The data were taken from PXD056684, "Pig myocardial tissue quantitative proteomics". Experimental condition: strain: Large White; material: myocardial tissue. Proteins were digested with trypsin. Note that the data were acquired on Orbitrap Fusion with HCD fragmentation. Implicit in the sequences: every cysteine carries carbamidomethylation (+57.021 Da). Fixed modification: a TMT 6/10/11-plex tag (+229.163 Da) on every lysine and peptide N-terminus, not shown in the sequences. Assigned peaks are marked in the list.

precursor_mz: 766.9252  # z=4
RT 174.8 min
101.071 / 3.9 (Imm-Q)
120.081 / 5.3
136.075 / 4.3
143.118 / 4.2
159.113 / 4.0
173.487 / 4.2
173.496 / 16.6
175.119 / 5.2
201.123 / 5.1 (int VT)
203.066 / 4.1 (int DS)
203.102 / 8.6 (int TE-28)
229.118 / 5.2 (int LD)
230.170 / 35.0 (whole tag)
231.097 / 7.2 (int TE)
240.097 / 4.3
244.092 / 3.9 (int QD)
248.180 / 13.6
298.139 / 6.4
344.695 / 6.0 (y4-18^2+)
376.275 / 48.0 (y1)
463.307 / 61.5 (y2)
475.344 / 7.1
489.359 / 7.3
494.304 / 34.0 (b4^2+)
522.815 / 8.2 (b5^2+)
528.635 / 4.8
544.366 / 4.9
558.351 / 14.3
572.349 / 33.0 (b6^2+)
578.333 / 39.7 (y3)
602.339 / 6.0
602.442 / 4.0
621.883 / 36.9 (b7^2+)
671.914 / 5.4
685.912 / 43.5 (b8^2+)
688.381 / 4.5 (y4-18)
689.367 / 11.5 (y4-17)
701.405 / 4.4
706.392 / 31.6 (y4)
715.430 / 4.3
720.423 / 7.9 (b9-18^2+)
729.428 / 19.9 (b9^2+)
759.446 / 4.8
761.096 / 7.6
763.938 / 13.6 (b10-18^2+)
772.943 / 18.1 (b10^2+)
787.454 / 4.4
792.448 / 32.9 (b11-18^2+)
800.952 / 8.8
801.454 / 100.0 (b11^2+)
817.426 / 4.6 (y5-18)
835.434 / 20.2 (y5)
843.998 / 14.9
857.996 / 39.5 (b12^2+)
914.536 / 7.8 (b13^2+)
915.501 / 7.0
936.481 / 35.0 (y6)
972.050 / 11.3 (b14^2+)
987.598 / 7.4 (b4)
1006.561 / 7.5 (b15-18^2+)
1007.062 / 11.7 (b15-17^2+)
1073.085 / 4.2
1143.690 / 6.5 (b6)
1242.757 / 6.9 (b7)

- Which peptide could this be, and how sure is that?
  WKVDGVVQSSGILDSVTEQDSK - 0.99

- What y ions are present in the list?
  y1, y2, y3, y4, y5 and y6.